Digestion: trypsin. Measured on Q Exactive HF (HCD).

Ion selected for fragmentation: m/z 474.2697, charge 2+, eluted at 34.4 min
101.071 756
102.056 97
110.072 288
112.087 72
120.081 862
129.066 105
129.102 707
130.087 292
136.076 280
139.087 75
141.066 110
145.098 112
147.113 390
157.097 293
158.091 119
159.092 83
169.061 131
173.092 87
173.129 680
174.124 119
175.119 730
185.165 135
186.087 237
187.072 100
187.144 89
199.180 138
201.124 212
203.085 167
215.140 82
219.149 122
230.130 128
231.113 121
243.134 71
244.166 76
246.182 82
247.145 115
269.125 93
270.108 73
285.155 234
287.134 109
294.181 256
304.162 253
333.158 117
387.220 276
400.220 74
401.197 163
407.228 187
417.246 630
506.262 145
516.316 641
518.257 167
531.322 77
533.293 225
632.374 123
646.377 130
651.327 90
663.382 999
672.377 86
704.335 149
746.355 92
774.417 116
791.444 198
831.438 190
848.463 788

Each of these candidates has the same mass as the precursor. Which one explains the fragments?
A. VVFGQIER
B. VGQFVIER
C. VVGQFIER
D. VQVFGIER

B

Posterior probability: 99%
Labelled peaks: 101.07 [immonium Q], 102.06 [immonium E], 112.09 [immonium R-NH3], 120.08 [immonium F], 129.10 [a(2)], 139.09 [b(2)-H2O], 157.10 [b(2)], 158.09 [y(1)-NH3], 175.12 [y(1)], 186.09 [int(GQ)], 215.14 [int(IE-CO)], 219.15 [int(FV-CO)], 243.13 [int(IE)], 247.15 [int(FV)], 285.16 [b(3)], 287.13 [y(2)-NH3], 304.16 [y(2)], 333.16 [int(GQF)], 387.22 [y(6)-H2O 2+], 400.22 [y(3)-NH3], 417.25 [y(3)], 516.32 [y(4)], 663.38 [y(5)], 774.42 [y(6)-NH3], 791.44 [y(6)], 831.44 [y(7)-NH3], 848.46 [y(7)]